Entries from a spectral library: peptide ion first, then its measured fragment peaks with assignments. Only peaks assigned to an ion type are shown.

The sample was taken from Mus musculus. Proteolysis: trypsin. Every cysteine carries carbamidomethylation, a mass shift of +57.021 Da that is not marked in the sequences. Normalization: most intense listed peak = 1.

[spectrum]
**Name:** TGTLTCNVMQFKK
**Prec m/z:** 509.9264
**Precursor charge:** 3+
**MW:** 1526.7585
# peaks
104.053=0.14 "Imm-M";120.081=0.83 "Imm-F";129.102=1.00 "y1-18";130.086=0.27 "y1-17";131.082=0.19 "a2"
147.113=0.35 "y1";159.076=0.30 "b2";422.273=0.14 "y3";578.286=0.31 "y9(2+)";681.378=0.41 "y5"
682.816=0.79 "b12-17(2+)";780.445=0.17 "y6";894.476=0.19 "y7"
Certainty: 95%